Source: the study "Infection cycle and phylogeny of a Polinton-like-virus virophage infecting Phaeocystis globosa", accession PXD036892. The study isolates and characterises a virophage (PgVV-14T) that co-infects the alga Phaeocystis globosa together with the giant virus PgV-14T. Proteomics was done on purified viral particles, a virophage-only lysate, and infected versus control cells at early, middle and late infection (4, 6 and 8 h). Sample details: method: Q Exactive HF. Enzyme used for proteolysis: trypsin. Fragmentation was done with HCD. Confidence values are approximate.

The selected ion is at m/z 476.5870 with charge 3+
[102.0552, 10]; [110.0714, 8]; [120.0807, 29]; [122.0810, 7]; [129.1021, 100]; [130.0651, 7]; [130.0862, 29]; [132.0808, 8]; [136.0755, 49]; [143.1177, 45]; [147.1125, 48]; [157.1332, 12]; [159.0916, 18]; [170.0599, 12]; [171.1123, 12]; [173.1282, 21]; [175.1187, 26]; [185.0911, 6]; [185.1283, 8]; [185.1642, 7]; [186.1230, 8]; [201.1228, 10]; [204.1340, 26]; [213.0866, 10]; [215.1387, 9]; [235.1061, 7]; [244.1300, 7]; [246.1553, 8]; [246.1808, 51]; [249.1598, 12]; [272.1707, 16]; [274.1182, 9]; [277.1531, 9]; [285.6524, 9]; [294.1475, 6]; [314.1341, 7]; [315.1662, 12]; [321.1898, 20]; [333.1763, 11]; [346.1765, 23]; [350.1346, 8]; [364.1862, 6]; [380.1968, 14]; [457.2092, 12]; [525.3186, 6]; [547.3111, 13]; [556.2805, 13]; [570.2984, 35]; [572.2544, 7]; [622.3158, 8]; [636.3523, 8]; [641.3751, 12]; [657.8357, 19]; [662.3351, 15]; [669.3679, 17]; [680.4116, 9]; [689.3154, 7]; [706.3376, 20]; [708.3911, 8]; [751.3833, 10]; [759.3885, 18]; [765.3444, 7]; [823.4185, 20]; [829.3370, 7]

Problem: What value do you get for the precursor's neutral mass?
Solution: 1426.739 Da, obtained as 3 × (m/z − 1.00728).

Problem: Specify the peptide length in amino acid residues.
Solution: It contains 13 residues.

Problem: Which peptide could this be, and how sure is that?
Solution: IANRDVPDTLEGK (prob. 99%)

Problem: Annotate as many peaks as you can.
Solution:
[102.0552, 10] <immonium E>; [110.0714, 8] <?>; [120.0807, 29] <?>; [122.0810, 7] <?>; [129.1021, 100] <y1-H2O>; [130.0651, 7] <?>; [130.0862, 29] <y1-NH3>; [132.0808, 8] <?>; [136.0755, 49] <?>; [143.1177, 45] <?>; [147.1125, 48] <y1>; [157.1332, 12] <a2>; [159.0916, 18] <?>; [170.0599, 12] <?>; [171.1123, 12] <?>; [173.1282, 21] <?>; [175.1187, 26] <?>; [185.0911, 6] <?>; [185.1283, 8] <b2>; [185.1642, 7] <?>; [186.1230, 8] <y2-H2O>; [201.1228, 10] <?>; [204.1340, 26] <y2>; [213.0866, 10] <?>; [215.1387, 9] <?>; [235.1061, 7] <?>; [244.1300, 7] <?>; [246.1553, 8] <?>; [246.1808, 51] <?>; [249.1598, 12] <?>; [272.1707, 16] <?>; [274.1182, 9] <?>; [277.1531, 9] <?>; [285.6524, 9] <b5++>; [294.1475, 6] <?>; [314.1341, 7] <int(PDT)>; [315.1662, 12] <y3-H2O>; [321.1898, 20] <?>; [333.1763, 11] <y3>; [346.1765, 23] <?>; [350.1346, 8] <?>; [364.1862, 6] <?>; [380.1968, 14] <y7++>; [457.2092, 12] <?>; [525.3186, 6] <?>; [547.3111, 13] <y5>; [556.2805, 13] <?>; [570.2984, 35] <b5>; [572.2544, 7] <?>; [622.3158, 8] <y11++>; [636.3523, 8] <?>; [641.3751, 12] <a6>; [657.8357, 19] <y12++>; [662.3351, 15] <y6>; [669.3679, 17] <b6>; [680.4116, 9] <?>; [689.3154, 7] <?>; [706.3376, 20] <?>; [708.3911, 8] <?>; [751.3833, 10] <?>; [759.3885, 18] <y7>; [765.3444, 7] <?>; [823.4185, 20] <?>; [829.3370, 7] <?>

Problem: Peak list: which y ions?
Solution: y1, y2, y3, y5, y6, y7, y11 and y12.

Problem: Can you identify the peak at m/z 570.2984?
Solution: Assignment for m/z 570.2984: b5, i.e. the first 5 residues (IANRD), charge 1+.

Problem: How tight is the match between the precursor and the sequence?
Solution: The expected m/z is 476.5878, making the error -1.7 ppm.

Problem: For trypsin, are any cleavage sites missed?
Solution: The peptide has 1, after R4.